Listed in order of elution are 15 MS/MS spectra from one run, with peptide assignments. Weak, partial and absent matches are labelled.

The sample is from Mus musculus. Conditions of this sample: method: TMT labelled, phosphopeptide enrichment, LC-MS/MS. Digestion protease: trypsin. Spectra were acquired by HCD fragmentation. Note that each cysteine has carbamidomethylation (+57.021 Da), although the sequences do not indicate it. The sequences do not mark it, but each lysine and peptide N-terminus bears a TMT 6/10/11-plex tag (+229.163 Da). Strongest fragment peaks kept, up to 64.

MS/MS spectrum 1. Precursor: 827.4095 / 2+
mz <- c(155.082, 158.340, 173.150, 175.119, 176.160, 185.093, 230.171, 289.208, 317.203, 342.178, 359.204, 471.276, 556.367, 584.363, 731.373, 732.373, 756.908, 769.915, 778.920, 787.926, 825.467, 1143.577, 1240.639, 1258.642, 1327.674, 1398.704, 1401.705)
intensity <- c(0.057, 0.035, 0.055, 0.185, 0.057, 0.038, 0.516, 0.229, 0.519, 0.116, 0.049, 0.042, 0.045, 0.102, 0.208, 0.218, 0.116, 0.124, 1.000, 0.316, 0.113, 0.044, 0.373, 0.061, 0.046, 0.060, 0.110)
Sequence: SPGLTAS[Phospho]PTSSPSR
Certainty: moderate, 70%
Not ruled out: SPGLT[Phospho]ASPTSSPSR - very low, 20%
The fragments leave the site open.
Peak identities under the best match: 317.203 = b1, 230.171 = intact tag, 289.208 = a1, 731.373 = y7, 175.119 = y1, 342.178 = y3-NH3, 825.467 = b7-H3PO4, 584.363 = b4, 359.204 = y3, 556.367 = a4, 471.276 = b3

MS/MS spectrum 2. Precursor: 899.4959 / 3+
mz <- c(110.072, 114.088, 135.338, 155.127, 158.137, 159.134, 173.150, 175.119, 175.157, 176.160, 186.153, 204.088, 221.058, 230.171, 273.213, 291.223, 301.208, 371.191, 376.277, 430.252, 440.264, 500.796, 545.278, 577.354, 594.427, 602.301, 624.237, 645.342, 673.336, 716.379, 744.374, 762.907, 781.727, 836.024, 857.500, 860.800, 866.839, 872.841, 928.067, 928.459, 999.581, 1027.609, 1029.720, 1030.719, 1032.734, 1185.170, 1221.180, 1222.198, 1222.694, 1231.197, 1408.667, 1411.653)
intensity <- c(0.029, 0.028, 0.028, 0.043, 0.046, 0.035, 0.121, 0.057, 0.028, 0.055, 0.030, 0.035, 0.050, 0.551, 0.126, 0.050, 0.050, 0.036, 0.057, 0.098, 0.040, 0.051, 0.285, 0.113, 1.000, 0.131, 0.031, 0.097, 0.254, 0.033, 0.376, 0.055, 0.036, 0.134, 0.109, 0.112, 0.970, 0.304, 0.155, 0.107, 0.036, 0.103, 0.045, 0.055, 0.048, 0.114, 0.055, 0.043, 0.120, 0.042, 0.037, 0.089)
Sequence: AEDGAAPSPSSET[Phospho]PKKK
Certainty: low, 60%
Not ruled out: AEDGAAPSPS[Phospho]SETPKKK - very low, 20%; AEDGAAPSPSS[Phospho]ETPKKK - very low, 15%
The fragments leave the site open.
Peak identities under the best match: 594.427 = y4++, 866.839 = parent-H3PO4+++, 230.171 = intact tag, 744.374 = b6, 545.278 = b3, 673.336 = b5, 928.067 = y11-H3PO4++, 836.024 = y9-H3PO4++, 602.301 = b4, 273.213 = a1, 928.459 = b8, 1027.609 = y14-H3PO4++, 430.252 = b2, 645.342 = a5, 1411.653 = b13-H3PO4, 376.277 = y1, 301.208 = b1, 716.379 = a6

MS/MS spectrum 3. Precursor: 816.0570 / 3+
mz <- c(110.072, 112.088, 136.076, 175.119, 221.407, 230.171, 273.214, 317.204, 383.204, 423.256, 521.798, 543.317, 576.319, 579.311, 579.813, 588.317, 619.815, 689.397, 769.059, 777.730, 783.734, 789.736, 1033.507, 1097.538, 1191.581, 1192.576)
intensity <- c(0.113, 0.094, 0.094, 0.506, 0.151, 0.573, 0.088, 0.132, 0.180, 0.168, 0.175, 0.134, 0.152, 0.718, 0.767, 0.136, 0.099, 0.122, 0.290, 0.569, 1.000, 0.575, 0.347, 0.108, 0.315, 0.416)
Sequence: ATSSLRQS[Phospho]DGTPYSSAQPQR
Certainty: high, 90%
Chemical formula: C95[13C]4H162N30[15N]O39P
Calculated mass: 2445.1488 Da
Mass error: +0.1 ppm
Intensity explained: 59%
Peak identities: 579.813 = b9-H3PO4++ isotope, 579.311 = b9-H3PO4++, 230.171 = intact tag, 175.119 = y1, 1192.576 = y11 isotope, 1033.507 = y9, 1191.581 = y11, 383.204 = y3-NH3, 521.798 = b8-H3PO4++, 423.256 = b6++, 576.319 = b4, 689.397 = b5, 136.076 = imm(Y), 112.088 = imm(R-NH3), 273.214 = a1

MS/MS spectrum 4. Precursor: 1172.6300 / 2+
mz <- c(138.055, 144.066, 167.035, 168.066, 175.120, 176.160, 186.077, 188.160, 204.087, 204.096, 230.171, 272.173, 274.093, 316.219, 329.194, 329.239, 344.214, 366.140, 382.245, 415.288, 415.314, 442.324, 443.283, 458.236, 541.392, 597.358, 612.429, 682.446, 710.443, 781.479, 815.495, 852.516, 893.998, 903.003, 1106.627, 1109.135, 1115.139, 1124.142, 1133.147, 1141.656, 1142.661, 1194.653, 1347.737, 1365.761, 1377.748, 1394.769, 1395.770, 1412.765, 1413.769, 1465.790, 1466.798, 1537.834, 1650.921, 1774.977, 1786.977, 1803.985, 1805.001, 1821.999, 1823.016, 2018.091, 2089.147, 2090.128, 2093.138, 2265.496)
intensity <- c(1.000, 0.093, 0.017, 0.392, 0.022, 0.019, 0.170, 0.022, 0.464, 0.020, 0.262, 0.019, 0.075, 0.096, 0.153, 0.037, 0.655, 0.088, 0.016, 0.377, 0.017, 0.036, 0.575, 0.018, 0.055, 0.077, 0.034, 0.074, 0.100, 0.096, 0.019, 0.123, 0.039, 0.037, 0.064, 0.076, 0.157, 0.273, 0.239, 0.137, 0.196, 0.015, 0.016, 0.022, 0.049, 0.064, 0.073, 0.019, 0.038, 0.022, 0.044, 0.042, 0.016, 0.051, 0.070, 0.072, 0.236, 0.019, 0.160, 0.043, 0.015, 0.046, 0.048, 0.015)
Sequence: NVPGLAAPSS[Phospho]PTQKEGPR
Certainty: moderate, 75%
Not ruled out: NVPGLAAPS[Phospho]SPTQKEGPR - very low, 25%
The fragments leave the site open.
Peak identities under the best match: 344.214 = b1, 443.283 = b2, 415.288 = a2, 230.171 = intact tag, 329.194 = y3, 1141.656 = y8, 852.516 = b7, 710.443 = b5, 316.219 = a1, 781.479 = b6, 597.358 = b4, 682.446 = a5, 1395.770 = y11-H3PO4 isotope, 1803.985 = y16-H3PO4, 1394.769 = y11-H3PO4, 175.120 = y1, 1465.790 = y12-H3PO4, 272.173 = y2, 815.495 = y5, 458.236 = y4

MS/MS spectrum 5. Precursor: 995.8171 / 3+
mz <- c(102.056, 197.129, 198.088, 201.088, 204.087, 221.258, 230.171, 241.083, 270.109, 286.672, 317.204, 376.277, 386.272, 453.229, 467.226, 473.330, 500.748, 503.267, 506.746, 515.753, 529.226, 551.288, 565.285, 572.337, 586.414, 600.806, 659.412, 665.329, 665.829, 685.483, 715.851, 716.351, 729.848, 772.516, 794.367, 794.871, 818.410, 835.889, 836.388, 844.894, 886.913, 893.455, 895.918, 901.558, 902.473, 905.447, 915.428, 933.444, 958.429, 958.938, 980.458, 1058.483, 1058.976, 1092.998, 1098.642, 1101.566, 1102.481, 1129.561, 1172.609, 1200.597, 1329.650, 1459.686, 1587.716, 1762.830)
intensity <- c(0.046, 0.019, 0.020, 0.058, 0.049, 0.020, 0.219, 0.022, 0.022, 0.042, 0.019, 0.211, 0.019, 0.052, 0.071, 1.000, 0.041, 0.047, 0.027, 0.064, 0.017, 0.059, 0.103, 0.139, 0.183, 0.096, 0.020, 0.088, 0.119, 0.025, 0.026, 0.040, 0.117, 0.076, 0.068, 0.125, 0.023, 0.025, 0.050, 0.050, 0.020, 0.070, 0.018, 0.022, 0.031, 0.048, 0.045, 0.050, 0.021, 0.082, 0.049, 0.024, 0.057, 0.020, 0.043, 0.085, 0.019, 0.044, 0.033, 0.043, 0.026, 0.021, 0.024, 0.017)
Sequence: RADNCSPVAEEETTGS[Phospho]AESVLPK
Certainty: high, 85%
Not ruled out: RADNCSPVAEEETT[Phospho]GSAESVLPK - very low, 5%; RADNCSPVAEEET[Phospho]TGSAESVLPK - very low, 5%
The fragments leave the site open.
Chemical formula: C115[13C]8H204N31[15N]2O48PS
Calculated mass: 2984.4204 Da
Mass error: +3.0 ppm
Intensity explained: 80%
Peak identities under the best match: 473.330 = y2, 230.171 = intact tag, 376.277 = y1, 586.414 = y3, 572.337 = b3, 794.871 = b12++ isotope, 665.829 = b10++ isotope, 729.848 = b11++, 565.285 = b8++, 600.806 = b9++, 665.329 = b10++, 1101.566 = a8, 772.516 = y5, 467.226 = b6++, 794.367 = b12++, 515.753 = b7++, 201.088 = internal AE, 1058.976 = b18-H3PO4++ isotope, 836.388 = b13-NH3++, 844.894 = b13++, 933.444 = b6, 905.447 = a6, 102.056 = imm(E), 915.428 = b6-H2O, 1129.561 = b8, 1098.642 = y9-H3PO4, 1200.597 = b9, 286.672 = b3++, 1172.609 = a9, 506.746 = b7-H2O++, 1329.650 = b10, 685.483 = y4, 835.889 = b13-H2O++, 1058.483 = b18-H3PO4++, 901.558 = y6, 386.272 = b1, 197.129 = internal PV

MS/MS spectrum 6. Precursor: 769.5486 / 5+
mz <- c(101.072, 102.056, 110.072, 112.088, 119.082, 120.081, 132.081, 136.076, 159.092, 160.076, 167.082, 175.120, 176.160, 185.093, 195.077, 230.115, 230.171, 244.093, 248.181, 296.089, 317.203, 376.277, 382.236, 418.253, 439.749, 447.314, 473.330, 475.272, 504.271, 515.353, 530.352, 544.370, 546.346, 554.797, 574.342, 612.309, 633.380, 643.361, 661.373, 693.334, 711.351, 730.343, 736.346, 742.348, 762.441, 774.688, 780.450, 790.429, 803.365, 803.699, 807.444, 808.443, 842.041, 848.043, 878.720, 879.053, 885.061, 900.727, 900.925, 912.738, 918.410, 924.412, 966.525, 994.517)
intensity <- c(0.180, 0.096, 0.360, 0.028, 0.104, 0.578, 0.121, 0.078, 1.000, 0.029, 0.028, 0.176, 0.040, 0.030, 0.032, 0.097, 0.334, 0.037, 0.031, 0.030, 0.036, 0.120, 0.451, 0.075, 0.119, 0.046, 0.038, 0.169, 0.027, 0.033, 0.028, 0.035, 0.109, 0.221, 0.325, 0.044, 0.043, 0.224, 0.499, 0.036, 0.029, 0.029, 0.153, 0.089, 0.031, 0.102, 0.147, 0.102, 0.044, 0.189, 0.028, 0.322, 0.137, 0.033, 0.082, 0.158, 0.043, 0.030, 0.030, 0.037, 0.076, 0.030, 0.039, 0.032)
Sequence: STGVSFWTQDSDENEQERQS[Phospho]DTEDGSSKR
Certainty: very low, 30%
Not ruled out: STGVSFWT[Phospho]QDSDENEQERQSDTEDGSSKR - very low, 30%; STGVSFWTQDS[Phospho]DENEQERQSDTEDGSSKR - very low, 25%
The fragments leave the site open.
Peak identities under the best match: 159.092 = imm(W), 120.081 = imm(F), 661.373 = b5, 382.236 = y5++, 230.171 = intact tag, 574.342 = b4, 808.443 = b6, 643.361 = b5-H2O, 554.797 = y8++, 101.072 = imm(Q), 175.120 = y1, 475.272 = b3, 780.450 = a6, 439.749 = y6++, 546.346 = a4, 790.429 = b6-H2O, 230.115 = internal TQ, 102.056 = imm(E), 418.253 = b2, 612.309 = y9++, 633.380 = a5, 966.525 = a7, 244.093 = internal QD, 317.203 = b1, 515.353 = y2-NH3, 994.517 = b7, 112.088 = imm(R-NH3), 504.271 = y7++

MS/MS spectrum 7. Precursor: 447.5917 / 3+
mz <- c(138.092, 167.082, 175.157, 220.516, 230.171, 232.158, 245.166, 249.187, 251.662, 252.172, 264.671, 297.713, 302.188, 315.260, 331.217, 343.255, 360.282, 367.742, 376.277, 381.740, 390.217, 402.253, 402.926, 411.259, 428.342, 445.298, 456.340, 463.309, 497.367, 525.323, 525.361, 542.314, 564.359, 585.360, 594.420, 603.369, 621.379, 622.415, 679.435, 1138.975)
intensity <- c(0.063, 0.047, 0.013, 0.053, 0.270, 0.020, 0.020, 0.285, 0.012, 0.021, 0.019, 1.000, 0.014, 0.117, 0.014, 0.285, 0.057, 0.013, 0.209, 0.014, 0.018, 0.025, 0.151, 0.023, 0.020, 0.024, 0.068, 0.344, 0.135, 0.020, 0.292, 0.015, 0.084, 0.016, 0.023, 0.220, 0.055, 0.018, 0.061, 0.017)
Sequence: LLS[Phospho]PGTSK
Certainty: very high, 99%
Chemical formula: C51[13C]8H104N11[15N]2O19P
Calculated mass: 1339.7518 Da
Mass error: +1.1 ppm
Intensity explained: 50%
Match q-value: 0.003
Peak identities: 463.309 = y2, 525.361 = b3-H3PO4, 343.255 = b1, 230.171 = intact tag, 603.369 = y4-H2O, 376.277 = y1, 315.260 = a1, 564.359 = y3, 456.340 = b2, 679.435 = b5-H3PO4, 621.379 = y4, 445.298 = y2-H2O, 232.158 = y2++, 428.342 = a2, 622.415 = b4-H3PO4, 302.188 = y4-H2O++

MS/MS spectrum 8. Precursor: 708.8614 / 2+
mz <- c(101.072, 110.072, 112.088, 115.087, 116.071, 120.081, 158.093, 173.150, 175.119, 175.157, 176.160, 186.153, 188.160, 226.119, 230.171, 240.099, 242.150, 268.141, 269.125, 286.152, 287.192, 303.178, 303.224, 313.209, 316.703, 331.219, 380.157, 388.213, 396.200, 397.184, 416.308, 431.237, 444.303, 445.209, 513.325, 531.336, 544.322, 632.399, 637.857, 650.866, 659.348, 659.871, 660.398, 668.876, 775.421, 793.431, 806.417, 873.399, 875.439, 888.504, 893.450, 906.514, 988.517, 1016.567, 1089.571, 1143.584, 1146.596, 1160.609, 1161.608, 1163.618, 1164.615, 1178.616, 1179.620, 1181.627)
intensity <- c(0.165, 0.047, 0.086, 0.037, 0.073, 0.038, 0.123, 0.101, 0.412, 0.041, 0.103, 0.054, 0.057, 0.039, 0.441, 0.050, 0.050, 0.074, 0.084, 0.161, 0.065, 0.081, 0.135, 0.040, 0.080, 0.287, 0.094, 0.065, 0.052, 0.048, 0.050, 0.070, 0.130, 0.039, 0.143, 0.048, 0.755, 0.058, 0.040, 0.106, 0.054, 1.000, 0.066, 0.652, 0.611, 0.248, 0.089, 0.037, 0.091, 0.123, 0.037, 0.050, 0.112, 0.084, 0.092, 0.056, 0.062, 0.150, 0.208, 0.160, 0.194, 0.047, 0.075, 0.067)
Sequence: TLS[Phospho]FDLQQR
Certainty: very high, 99%
Chemical formula: C56[13C]4H99N15[15N]O21P
Calculated mass: 1415.7013 Da
Mass error: +4.9 ppm
Intensity explained: 60%
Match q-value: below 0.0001
Peak identities: 659.871 = parent-H3PO4++, 544.322 = y4, 775.421 = b5-H3PO4, 230.171 = intact tag, 175.119 = y1, 331.219 = b1, 101.072 = imm(Q), 286.152 = y2-NH3, 513.325 = b3-H3PO4, 303.224 = a1, 444.303 = b2, 888.504 = b6-H3PO4, 158.093 = y1-NH3, 988.517 = y8-H3PO4, 875.439 = y7-H3PO4, 806.417 = y6, 112.088 = imm(R-NH3), 1016.567 = b7-H3PO4, 303.178 = y2, 431.237 = y3, 660.398 = b4-H3PO4, 659.348 = y5, 242.150 = internal LQ, 416.308 = a2, 120.081 = imm(F), 873.399 = b5

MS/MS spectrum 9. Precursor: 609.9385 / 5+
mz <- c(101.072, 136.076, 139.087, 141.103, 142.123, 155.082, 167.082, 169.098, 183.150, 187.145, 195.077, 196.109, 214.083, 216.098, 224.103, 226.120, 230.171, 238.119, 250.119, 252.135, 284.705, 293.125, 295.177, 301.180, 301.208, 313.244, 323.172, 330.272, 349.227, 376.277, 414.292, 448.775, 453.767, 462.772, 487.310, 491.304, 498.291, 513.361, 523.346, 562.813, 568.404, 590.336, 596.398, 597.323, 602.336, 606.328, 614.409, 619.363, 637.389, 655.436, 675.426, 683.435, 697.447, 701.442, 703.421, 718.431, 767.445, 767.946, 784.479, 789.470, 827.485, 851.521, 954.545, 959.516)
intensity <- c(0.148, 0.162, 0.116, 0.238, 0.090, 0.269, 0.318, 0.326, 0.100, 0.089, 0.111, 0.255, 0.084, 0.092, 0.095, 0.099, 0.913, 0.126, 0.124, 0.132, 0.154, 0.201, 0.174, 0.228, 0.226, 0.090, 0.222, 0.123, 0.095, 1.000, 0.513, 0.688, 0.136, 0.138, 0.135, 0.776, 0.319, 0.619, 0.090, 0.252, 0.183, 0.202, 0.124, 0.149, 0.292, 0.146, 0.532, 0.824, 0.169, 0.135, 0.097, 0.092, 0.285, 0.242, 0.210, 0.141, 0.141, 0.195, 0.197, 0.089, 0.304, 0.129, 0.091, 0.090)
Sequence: ALVTSGS[Phospho]PAESPLKEPGPAVQDK
Certainty: very high, 98%
Chemical formula: C123[13C]12H225N29[15N]3O44P
Calculated mass: 3044.6404 Da
Mass error: +5.2 ppm
Intensity explained: 63%
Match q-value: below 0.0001
Peak identities: 376.277 = y1, 230.171 = intact tag, 619.363 = y3, 491.304 = y2, 513.361 = b3, 614.409 = b4, 414.292 = b2, 169.098 = internal PA, 827.485 = b7-H3PO4, 602.336 = y3-NH3, 697.447 = internal PLKE, 155.082 = internal PG, 701.442 = b5, 141.103 = internal PA-CO, 301.180 = y3-H2O++, 301.208 = b1, 323.172 = internal PGPA, 590.336 = parent-H3PO4^5, 568.404 = internal PLK, 101.072 = imm(Q), 718.431 = y4, 655.436 = internal SPLK, 487.310 = internal KE, 252.135 = internal PGP, 851.521 = internal PLKEPG, 596.398 = b4-H2O, 226.120 = internal GPA, 683.435 = b5-H2O, 954.545 = b15-H3PO4++, 789.470 = y5

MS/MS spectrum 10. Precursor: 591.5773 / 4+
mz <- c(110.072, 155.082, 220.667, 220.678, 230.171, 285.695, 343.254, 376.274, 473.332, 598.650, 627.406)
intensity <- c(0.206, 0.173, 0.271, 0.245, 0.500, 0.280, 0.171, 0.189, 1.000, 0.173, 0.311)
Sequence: IM[Oxidation]ETS[Phospho]PTLLQISPGPPK
Certainty: low, 50%
Not ruled out: IM[Oxidation]ETSPTLLQIS[Phospho]PGPPK - very low, 25%; IM[Oxidation]ET[Phospho]SPTLLQISPGPPK - very low, 10%
The fragments leave the site open.
Peak identities under the best match: 473.332 = y2, 230.171 = intact tag, 627.406 = y4, 285.695 = y3++, 376.274 = y1, 155.082 = internal PG, 343.254 = b1

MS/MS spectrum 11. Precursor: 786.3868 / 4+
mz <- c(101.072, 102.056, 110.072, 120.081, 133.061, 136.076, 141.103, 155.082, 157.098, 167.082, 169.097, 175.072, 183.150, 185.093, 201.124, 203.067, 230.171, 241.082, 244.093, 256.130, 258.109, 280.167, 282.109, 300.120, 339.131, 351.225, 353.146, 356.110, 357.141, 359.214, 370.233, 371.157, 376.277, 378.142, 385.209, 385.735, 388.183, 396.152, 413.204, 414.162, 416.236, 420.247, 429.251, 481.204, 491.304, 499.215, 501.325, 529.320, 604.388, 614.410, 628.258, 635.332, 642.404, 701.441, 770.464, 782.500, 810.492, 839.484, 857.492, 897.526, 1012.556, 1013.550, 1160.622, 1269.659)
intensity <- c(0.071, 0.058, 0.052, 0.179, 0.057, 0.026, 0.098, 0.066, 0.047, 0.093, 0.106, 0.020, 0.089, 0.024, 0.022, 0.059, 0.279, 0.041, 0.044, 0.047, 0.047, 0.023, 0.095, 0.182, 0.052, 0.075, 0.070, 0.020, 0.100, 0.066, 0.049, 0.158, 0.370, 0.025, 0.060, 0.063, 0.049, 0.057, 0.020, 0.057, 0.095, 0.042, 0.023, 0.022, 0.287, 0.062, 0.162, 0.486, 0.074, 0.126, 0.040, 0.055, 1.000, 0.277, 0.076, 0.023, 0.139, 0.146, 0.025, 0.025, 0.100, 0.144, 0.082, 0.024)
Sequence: EGLLPASDQEAGGPSDIFSSSS[Phospho]PLDK
Certainty: very high, 98%
Chemical formula: C127[13C]8H215N30[15N]2O51P
Calculated mass: 3141.5161 Da
Mass error: +0.6 ppm
Intensity explained: 82%
Peak identities: 642.404 = b4, 529.320 = b3, 376.277 = y1, 491.304 = y2, 230.171 = intact tag, 701.441 = y4, 300.120 = internal PSD, 120.081 = imm(F), 501.325 = a3, 371.157 = internal PASD, 810.492 = b6, 614.410 = a4, 169.097 = internal PA, 1012.556 = b8, 357.141 = internal GPSD, 141.103 = internal PA-CO, 282.109 = internal PSD-H2O, 416.236 = b2, 167.082 = internal PS-H2O, 770.464 = y5-H3PO4, 351.225 = y4++, 604.388 = y3, 101.072 = imm(Q), 155.082 = internal GP, 359.214 = b1, 385.735 = y5-H3PO4++, 499.215 = internal PASDQ, 203.067 = internal SD, 102.056 = imm(E), 256.130 = internal PAS, 258.109 = internal QE, 157.098 = internal PS-CO, 244.093 = internal DQ, 628.258 = internal PASDQE, 857.492 = y6-H3PO4, 378.142 = internal S[Phospho]PL, 897.526 = b7, 185.093 = internal PS, 1269.659 = b10, 429.251 = y6-H3PO4++, 782.500 = a6, 175.072 = internal SS, 413.204 = internal PSDI

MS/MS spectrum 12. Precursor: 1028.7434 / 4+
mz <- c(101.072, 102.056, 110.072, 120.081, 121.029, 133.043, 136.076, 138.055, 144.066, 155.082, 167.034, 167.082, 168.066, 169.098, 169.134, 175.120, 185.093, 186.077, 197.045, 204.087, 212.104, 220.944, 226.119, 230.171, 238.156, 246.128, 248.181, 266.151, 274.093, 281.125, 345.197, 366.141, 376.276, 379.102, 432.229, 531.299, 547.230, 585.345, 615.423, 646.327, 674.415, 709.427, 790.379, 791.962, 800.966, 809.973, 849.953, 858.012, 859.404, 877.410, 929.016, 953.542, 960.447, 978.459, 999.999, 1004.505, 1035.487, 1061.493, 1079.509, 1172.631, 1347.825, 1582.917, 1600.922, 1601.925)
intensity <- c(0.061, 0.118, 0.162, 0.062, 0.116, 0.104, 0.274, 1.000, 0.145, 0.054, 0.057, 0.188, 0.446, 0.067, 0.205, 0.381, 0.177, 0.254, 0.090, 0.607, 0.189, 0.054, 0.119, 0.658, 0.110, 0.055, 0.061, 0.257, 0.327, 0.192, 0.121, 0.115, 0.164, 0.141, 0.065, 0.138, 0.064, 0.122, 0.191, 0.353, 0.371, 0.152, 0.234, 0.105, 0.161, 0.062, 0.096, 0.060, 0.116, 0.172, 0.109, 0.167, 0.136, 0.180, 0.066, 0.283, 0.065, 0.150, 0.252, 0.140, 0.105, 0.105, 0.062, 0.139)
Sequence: DSVDSGSTTPNS[Phospho]PVSESALCIPSS[Phospho]PKYDTLIIR
Certainty: low, 45%
Not ruled out: DSVDSGSTTPNS[Phospho]PVSESALCIPS[Phospho]SPKYDTLIIR - very low, 10%; DSVDSGSTTPNSPVSES[Phospho]ALCIPSS[Phospho]PKYDTLIIR - very low, 10%; DSVDSGSTTPNSPVS[Phospho]ESALCIPSS[Phospho]PKYDTLIIR - very low, 10%
The fragments leave the site open.
Peak identities under the best match: 230.171 = intact tag, 175.120 = y1, 674.415 = y9++, 646.327 = b4, 136.076 = imm(Y), 1079.509 = b9, 790.379 = b6, 615.423 = y5, 978.459 = b8, 877.410 = b7, 800.966 = y12-H3PO4++, 1061.493 = b9-H2O, 379.102 = internal PNS[Phospho], 531.299 = b3, 960.447 = b8-H2O, 345.197 = b1, 102.056 = imm(E), 859.404 = b7-H2O, 1347.825 = y9, 133.043 = imm(C(cam)), 849.953 = y12++, 432.229 = b2, 1600.922 = y12-H3PO4

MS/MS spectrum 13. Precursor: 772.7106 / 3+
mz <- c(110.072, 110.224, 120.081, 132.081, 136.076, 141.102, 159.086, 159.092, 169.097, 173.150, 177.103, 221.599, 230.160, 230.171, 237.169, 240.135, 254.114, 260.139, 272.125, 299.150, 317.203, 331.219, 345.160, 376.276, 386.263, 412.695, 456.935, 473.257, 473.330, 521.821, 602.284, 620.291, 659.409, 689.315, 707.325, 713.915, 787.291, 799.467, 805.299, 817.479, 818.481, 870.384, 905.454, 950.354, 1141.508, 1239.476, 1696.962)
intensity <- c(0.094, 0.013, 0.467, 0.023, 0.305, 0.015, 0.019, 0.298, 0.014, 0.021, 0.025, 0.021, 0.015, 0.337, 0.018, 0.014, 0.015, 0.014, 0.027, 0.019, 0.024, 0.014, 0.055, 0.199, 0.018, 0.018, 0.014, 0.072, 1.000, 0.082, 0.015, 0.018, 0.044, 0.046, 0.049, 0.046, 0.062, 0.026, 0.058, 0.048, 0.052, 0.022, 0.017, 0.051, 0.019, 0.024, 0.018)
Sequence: SSS[Phospho]M[Oxidation]SYVDGFIGTWPK
Certainty: low, 55%
Not ruled out: SS[Phospho]SM[Oxidation]SYVDGFIGTWPK - low, 45%
The fragments leave the site open.
Peak identities under the best match: 473.330 = y2, 120.081 = imm(F), 230.171 = intact tag, 136.076 = imm(Y), 159.092 = imm(W), 376.276 = y1, 473.257 = b3-H3PO4, 787.291 = b5-H2O, 805.299 = b5, 950.354 = b6-H2O, 707.325 = b5-H3PO4, 817.479 = y5, 659.409 = y3, 272.125 = internal VDG, 799.467 = y5-H2O, 1239.476 = b9, 317.203 = b1, 870.384 = b6-H3PO4, 1141.508 = b9-H3PO4, 620.291 = b4-H3PO4, 237.169 = y2++

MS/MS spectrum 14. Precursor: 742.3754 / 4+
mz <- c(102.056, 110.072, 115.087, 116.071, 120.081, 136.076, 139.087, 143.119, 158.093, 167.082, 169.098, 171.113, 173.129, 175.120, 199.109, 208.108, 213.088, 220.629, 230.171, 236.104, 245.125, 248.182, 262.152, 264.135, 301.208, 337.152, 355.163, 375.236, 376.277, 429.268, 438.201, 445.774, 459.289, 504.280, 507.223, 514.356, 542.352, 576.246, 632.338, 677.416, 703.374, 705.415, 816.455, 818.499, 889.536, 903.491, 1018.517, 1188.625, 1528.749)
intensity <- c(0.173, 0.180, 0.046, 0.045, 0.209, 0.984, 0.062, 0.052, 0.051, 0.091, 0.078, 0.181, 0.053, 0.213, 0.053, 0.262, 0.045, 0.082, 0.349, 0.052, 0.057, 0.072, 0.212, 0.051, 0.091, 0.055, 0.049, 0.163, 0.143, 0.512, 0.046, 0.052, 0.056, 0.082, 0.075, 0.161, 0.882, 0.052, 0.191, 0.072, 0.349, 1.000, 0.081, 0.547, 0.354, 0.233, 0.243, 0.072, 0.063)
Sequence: AQLYLAPTSS[Phospho]PPNEGLDSLAQELSR
Certainty: moderate, 70%
Not ruled out: AQLYLAPTS[Phospho]SPPNEGLDSLAQELSR - very low, 15%; AQLYLAPT[Phospho]SSPPNEGLDSLAQELSR - very low, 10%
The fragments leave the site open.
Peak identities under the best match: 705.415 = b4, 136.076 = imm(Y), 542.352 = b3, 818.499 = b5, 429.268 = b2, 889.536 = b6, 230.171 = intact tag, 703.374 = y6, 1018.517 = y9, 903.491 = y8, 175.120 = y1, 262.152 = y2, 632.338 = y5, 171.113 = internal GL, 102.056 = imm(E), 375.236 = y3, 514.356 = a3, 301.208 = b1, 504.280 = y4, 816.455 = y7, 169.098 = internal AP, 677.416 = a4, 1188.625 = y11, 245.125 = y2-NH3, 199.109 = internal PT, 143.119 = internal GL-CO, 158.093 = y1-NH3, 438.201 = internal PPNE

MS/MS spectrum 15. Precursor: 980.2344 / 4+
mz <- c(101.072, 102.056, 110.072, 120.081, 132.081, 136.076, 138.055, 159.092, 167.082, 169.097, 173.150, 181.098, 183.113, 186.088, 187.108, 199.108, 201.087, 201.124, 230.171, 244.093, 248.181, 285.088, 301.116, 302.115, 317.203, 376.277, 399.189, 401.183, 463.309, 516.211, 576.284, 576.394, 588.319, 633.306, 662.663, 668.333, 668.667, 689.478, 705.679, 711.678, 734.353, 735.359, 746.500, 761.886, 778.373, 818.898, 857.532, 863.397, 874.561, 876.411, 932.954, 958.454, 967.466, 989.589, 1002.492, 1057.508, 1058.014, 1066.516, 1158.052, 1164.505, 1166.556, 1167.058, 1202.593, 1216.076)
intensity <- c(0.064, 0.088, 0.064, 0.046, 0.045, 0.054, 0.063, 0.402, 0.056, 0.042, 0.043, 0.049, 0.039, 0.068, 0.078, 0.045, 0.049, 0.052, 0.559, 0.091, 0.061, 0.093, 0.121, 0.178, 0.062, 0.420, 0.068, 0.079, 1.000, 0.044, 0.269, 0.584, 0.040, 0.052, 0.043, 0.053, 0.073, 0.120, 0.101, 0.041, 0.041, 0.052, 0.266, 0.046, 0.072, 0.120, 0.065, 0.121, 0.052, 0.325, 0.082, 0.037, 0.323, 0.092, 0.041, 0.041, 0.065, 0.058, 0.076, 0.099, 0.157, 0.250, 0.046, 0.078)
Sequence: SSGDGTEWDKDDLS[Phospho]PTAEVWDVDQGLISK
Certainty: very high, 98%
Chemical formula: C159[13C]12H265N37[15N]3O62P
Calculated mass: 3916.8864 Da
Mass error: +5.6 ppm
Intensity explained: 81%
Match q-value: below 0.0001
Peak identities: 463.309 = y2, 576.394 = y3, 230.171 = intact tag, 376.277 = y1, 159.092 = imm(W), 876.411 = b12++, 967.466 = b14-H3PO4++, 576.284 = b4, 746.500 = y5, 1167.058 = b18-H3PO4++ isotope, 302.115 = internal WD, 1166.556 = b18-H3PO4++, 863.397 = b7, 301.116 = internal DQG, 689.478 = y4, 818.898 = b11++, 1164.505 = b9, 989.589 = y7, 244.093 = internal DQ, 102.056 = imm(E), 932.954 = b13++, 401.183 = internal VWD, 399.189 = internal PTAE, 186.088 = internal QG, 857.532 = y6-NH3, 101.072 = imm(Q), 317.203 = b1, 1066.516 = b16-H3PO4++, 874.561 = y6, 201.124 = internal IS, 633.306 = b5, 181.098 = internal PT-H2O, 201.087 = internal AE, 199.108 = internal PT, 516.211 = internal WDVD, 734.353 = b6, 588.319 = internal DKD, 183.113 = internal IS-H2O